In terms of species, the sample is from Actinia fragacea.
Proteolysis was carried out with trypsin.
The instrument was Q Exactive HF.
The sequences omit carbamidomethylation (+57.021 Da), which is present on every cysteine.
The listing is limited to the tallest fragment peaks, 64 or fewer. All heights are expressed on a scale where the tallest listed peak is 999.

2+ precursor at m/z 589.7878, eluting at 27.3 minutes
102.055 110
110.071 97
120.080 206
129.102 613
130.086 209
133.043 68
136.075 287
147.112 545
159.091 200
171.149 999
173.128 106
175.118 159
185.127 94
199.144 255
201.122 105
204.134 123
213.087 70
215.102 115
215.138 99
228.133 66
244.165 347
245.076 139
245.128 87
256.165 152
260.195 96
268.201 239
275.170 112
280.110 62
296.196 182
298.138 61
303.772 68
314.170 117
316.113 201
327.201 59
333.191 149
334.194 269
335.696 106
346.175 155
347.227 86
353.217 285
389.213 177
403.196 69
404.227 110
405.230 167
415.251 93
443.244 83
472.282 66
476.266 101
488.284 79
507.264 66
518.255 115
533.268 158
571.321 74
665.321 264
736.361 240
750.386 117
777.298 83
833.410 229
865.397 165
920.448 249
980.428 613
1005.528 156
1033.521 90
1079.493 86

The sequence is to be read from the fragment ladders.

The neutral mass calculated from the precursor m/z 589.7878 and charge 2+ is 1177.561 Da.

Take water plus a proton (19.018) as the start and read the y series from the C-terminus:
y1 147.112: +128.094 = K
y2 204.134: +57.022 = G
y3 275.170: +71.036 = A
y4 389.213: +114.043 = N
y5 518.255: +129.042 = E
y6 665.321: +147.066 = F
y7 736.361: +71.040 = A
y8 865.397: +129.036 = E
y9 980.428: +115.031 = D
y10 1079.493: +99.065 = V
End of the y ladder to MH+: 99.08 = V

Reading the b ions from the N-terminus, with a proton (1.007) as the start:
b2 199.144: +198.137 = a mass that would fit V + V
b3 314.170: +115.026 = D

Answer: the peptide is VVDEAFENAGK, with calculated mass 1177.562 Da.

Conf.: very high
Peak identities: 102.055 immonium E; 120.080 immonium F; 129.102 y1-H2O; 130.086 y1-NH3; 147.112 y1; 171.149 a2; 199.144 b2; 204.134 y2; 275.170 y3; 314.170 b3; 316.113 DEA internal; 389.213 y4; 518.255 y5; 665.321 y6; 736.361 y7; 865.397 y8; 980.428 y9; 1079.493 y10